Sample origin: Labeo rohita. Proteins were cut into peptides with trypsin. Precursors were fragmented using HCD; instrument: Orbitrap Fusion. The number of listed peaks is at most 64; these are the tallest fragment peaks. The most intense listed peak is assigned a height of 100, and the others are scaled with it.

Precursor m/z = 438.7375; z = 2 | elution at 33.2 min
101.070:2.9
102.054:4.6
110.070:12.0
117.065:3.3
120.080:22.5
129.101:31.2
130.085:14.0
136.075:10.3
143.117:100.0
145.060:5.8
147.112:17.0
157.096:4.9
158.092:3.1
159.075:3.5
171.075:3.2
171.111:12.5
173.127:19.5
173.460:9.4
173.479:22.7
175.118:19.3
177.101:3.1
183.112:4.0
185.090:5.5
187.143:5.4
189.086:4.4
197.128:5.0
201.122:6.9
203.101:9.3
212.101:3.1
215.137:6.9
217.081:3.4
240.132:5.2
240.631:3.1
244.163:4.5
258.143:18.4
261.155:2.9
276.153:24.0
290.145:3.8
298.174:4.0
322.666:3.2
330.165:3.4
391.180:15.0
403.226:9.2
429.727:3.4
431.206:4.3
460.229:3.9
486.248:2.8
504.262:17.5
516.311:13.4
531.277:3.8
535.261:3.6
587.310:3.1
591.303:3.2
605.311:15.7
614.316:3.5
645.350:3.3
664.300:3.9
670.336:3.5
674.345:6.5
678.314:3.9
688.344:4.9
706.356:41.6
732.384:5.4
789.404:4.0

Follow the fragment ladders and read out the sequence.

Precursor m/z 438.7375, charge 2+, neutral mass 875.460 Da.

y series, reading in from the C-terminus, initial value water plus a proton (19.018):
y1 147.112: +128.094 = K
y2 276.153: +129.041 = E
y3 391.180: +115.027 = D
y4 504.262: +113.082 = L/I
y5 605.311: +101.049 = T
y6 706.356: +101.045 = T
From the end of the y ladder to the whole peptide (MH+): 170.11 = a gap consistent with A + V, or G + L/I

Together the steps give [170.11]TTLDEK, with each open stretch written as its mass. Each L may be isoleucine.

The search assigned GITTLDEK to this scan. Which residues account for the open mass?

GI weighs 170.106, for the gap of 170.11.
Total: 875.460 Da calculated, 875.460 Da from the precursor.

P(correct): 99%
Ion assignments: y1+ 147.11 | y2+ 276.15 | y3+ 391.18 | y4+ 504.26 | y5+ 605.31 | y6+ 706.36 | b2+ 171.11 | y1-H2O+ 129.10 | y1-NH3+ 130.09 | y2-H2O+ 258.14 | y4-H2O+ 486.25 | y6-H2O+ 688.34 | a2+ 143.12 | a3+ 244.16 | prec-H2O++ 429.73 | internal TT-H2O 185.09 | internal IT-CO 187.14 | internal IT-H2O 197.13 | internal TT 203.10 | internal IT 215.14 | internal TLD 330.17 | E immonium 102.05